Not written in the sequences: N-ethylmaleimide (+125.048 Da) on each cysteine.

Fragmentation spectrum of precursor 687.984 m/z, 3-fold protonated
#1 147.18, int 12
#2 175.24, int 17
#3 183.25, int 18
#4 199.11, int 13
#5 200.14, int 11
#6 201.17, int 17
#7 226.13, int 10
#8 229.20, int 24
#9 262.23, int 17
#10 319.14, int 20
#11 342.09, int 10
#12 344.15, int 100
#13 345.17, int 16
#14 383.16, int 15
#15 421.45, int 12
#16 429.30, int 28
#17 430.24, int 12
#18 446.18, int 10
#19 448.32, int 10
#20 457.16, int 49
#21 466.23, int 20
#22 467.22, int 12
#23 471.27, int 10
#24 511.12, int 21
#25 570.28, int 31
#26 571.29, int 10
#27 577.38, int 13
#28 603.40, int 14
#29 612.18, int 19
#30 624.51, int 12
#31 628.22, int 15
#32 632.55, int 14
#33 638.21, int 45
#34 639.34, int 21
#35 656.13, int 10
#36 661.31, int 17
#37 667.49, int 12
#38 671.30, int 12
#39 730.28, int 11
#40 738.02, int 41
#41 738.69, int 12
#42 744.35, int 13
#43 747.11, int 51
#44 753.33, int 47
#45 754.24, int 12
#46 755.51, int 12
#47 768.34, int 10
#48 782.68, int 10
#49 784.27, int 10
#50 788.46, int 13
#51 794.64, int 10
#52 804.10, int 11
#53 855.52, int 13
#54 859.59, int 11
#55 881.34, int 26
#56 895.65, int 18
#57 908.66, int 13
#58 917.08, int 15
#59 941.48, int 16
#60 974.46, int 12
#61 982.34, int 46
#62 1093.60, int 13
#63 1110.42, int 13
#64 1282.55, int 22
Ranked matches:
1. (+42.01)-ADDLLPLGDQTQDGDFGSR - 85%
Modifications: acetylation on the N-terminus | Bond coverage: 13 of 18 | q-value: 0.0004
Peak annotations: [(175.24, "y1"), (262.23, "y2"), (319.14, "y3"), (466.23, "y4"), (638.21, "y6"), (753.33, "y7"), (881.34, "y8"), (982.34, "y9"), (1110.42, "y10"), (1282.55, "y12"), (747.11, "y14^2"), (344.15, "b3"), (457.16, "b4"), (570.28, "b5"), (738.02, "y14-H2O^2"), (201.17, "a2"), (229.20, "b2 or b4^2"), (571.29, "b5 iso1"), (639.34, "y6 iso1"), (754.24, "y7 iso1")]

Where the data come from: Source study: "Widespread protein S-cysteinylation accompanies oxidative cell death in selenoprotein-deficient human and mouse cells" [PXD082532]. The study's record names Homo sapiens and Mus musculus. Sample details: extract: in-gel tryptic digest. Digestion was done with trypsin. Instrument: Orbitrap Fusion Lumos (fragmentation by HCD). Expect fragment mass errors of up to 0.5 m/z.